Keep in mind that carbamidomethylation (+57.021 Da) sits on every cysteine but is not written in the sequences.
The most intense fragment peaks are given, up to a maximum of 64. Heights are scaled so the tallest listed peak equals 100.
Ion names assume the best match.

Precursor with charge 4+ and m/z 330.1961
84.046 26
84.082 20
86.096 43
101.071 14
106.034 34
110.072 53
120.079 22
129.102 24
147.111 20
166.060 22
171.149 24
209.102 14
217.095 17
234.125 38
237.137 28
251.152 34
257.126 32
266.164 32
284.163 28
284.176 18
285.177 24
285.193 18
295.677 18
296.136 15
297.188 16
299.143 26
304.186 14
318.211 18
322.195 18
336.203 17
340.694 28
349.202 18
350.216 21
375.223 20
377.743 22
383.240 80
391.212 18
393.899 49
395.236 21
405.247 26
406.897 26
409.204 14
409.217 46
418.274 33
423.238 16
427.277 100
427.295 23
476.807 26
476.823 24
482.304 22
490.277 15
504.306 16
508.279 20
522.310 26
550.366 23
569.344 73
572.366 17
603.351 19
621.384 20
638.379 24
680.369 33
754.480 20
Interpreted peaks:
y_3 383.240
y_5 569.344
H immonium 110.072
int LHAS 409.217
L/I immonium 86.096
y_6-NH3 680.369
y_6-NH3++ 340.694
y_11+++ 406.897
y_5++ 285.177
y_1-H2O 129.102
y_4 482.304
b_3 350.216
K-NH3 immonium 84.082
y_1 147.111
b_7++ 375.223
b_5 508.279
b_6 621.384
b_6-H2O 603.351
y_2 284.176
y_6++ 349.202
int VVH 336.203
int SVVH 423.238
int HAS 296.136
b_5-H2O 490.277
Q immonium 101.071
Likeliest peptide: VLHASLQSVVHK
Reliability: 99%
Modified residues: none | Molecular formula: C59H100N18O16 | Monoisotopic mass: 1316.7565 Da | Mass error: -0.9 ppm | Intensity explained: 42% | Bonds covered: 9 of 11 | Protein: Exosome complex component RRP42 (EXOSC7, Q15024) | Position in protein: 265-276 | Taxon: Homo sapiens | Measured neutral mass: 1316.755 Da | Order not fixed by the main ion series: L2-H3, A4-S5

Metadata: The sample analysed here came from Homo sapiens. Conditions of this sample: strain: 414C2 induced pluripotent stem cell line; material: cells. Digestion of the proteins employed trypsin. The experiment used TripleTOF 5600 as its mass spectrometer.